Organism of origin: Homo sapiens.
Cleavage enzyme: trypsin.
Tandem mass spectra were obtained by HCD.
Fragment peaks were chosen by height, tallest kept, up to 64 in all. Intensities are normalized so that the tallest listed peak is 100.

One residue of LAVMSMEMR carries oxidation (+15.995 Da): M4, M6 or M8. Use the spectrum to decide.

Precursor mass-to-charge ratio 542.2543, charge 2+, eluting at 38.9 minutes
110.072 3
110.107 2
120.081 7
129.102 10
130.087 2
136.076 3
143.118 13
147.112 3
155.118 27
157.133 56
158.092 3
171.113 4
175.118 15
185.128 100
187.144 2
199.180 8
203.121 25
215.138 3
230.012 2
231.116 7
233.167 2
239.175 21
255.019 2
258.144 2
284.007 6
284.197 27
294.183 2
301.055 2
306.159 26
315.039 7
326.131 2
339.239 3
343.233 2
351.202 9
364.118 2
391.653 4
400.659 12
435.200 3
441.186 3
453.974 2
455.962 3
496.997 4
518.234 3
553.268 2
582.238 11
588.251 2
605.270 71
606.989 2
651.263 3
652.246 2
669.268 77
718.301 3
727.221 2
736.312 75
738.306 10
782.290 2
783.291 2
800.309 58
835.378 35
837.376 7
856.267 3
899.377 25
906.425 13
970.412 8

The residue carrying it is M6: LAVMSM(+15.99)EMR. A fit to y4 at 582.238 and y5 at 669.268 is obtained with M6 and not with M4. Fits M6, not M8: y2 at 306.159 and y3 at 435.200.

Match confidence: 99%
Explained peaks:
| m/z | ion |
|---|---|
| 185.13 | b2 |
| 669.27 | y5 |
| 736.31 | y6-CH4SO |
| 605.27 | y5-CH4SO |
| 800.31 | y6 |
| 157.13 | a2 |
| 835.38 | y7-CH4SO |
| 284.20 | b3 |
| 306.16 | y2 |
| 899.38 | y7 |
| 203.12 | VM-CO internal |
| 175.12 | y1 |
| 143.12 | AV-CO internal |
| 400.66 | y6++ |
| 582.24 | y4 |
| 970.41 | y8 |
| 231.12 | VM internal |
| 171.11 | AV internal |
| 391.65 | y6-H2O++ |
| 158.09 | y1-NH3 |
| 441.19 | y7-H2O++ |
| 651.26 | y5-H2O |
| 435.20 | y3 |
| 652.25 | y5-NH3 |
| 364.12 | SM(+15.99)E internal |
| 326.13 | y5-H2O++ |